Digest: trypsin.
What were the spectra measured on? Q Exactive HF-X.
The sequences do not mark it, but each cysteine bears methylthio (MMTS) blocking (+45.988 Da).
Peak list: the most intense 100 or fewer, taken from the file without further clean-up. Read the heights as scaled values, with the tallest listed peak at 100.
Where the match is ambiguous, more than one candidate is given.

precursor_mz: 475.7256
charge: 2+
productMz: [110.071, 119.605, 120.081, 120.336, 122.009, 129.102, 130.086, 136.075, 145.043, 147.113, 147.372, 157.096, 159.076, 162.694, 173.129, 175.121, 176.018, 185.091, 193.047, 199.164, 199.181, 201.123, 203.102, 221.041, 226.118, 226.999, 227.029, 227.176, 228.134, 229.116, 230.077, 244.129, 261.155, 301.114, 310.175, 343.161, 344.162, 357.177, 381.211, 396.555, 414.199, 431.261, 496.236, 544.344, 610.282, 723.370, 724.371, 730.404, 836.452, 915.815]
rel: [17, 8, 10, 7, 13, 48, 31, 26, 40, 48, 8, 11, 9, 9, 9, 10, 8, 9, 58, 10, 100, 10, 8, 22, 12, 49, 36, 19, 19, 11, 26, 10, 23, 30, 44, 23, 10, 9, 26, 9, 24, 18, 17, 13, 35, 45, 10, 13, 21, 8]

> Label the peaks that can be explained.
- 122.009: a(1)
- 129.102: y(1)-H2O
- 130.086: y(1)-NH3
- 147.113: y(1)
- 193.047: a(2)
- 221.041: b(2)
- 244.129: y(2)-NH3
- 261.155: y(2)
- 357.177: int. ADLG
- 431.261: y(4)
- 544.344: y(5)
- 730.404: y(7)

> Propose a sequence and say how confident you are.
CAADLGLNK
Reliability: 0.99
Could also be: none in contention

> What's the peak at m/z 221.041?
The ion observed at m/z 221.041 is b(2). It represents the first 2 residues (CA), charge 1+.

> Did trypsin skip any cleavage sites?
No.

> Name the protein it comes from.
Adenosine 5'-monophosphoramidase HINT1 (HINT1, P49773), residues 84 to 92.

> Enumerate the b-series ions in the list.
b2.